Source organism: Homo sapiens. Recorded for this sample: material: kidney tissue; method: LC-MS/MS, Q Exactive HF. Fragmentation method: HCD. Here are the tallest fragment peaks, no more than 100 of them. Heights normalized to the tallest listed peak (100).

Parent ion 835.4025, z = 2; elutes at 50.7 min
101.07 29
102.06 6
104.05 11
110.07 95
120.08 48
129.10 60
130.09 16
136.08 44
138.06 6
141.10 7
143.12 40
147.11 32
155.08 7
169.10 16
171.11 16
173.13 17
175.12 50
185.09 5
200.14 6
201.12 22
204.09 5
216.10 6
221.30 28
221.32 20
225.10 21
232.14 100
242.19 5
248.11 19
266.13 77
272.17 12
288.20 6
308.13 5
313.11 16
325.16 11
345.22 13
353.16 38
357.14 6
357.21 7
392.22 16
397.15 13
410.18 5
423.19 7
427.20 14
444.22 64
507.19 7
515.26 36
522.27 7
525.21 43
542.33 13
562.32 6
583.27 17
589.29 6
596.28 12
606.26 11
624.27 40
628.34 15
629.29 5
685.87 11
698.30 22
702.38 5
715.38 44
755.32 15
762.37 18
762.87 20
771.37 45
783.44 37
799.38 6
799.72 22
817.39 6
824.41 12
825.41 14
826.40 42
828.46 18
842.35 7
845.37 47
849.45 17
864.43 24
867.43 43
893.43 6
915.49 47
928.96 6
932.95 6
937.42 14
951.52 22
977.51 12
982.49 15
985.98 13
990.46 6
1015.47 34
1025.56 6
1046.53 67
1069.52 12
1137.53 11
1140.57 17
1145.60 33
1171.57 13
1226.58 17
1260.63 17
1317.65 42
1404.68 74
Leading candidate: AGHSGDVMSLSLAPDGR
Estimated confidence: very strong
Lower-ranked matches: none
Elemental formula: C68H112N22O25S | Intensity explained: 58% | Source protein: Guanine nucleotide-binding protein G(I)/G(S)/G(T) subunit beta-2 (GNB2, P62879) | Measured neutral mass: 1668.790 Da | Stretches of unproven order: A1-G2, P14-D15
Peaks accounted for: 232.14 [y2] | 110.07 [imm H] | 266.13 [b3] | 1404.68 [y14] | 1046.53 [y10] | 444.22 [y4] | 175.12 [y1] | 915.49 [y9] | 771.37 [y15 2+] | 715.38 [y7] | 525.21 [b6] | 1317.65 [y13] | 826.40 [precursor-H2O 2+] | 624.27 [b7] | 353.16 [b4] | 515.26 [y5] | 1145.60 [y11] | 101.07 [a2] | 201.12 [int SL] | 225.10 [int HS] | 762.87 [y15-H2O 2+ iso1] | 248.11 [b3-H2O] | 762.37 [y15-H2O 2+] | 828.46 [y8] | 1226.58 [b13] | 1260.63 [y12] | 173.13 [int SL-CO] | 169.10 [int AP] | 755.32 [b8] | 628.34 [y6] | 937.42 [b10-H2O] | 427.20 [y4-NH3] | 397.15 [int HSGD] | 596.28 [a7] | 606.26 [b7-H2O] | 1137.53 [b12-H2O] | 104.05 [imm M] | 325.16 [a4] | 507.19 [b6-H2O] | 141.10 [int AP-CO] | 842.35 [b9] | 410.18 [b5]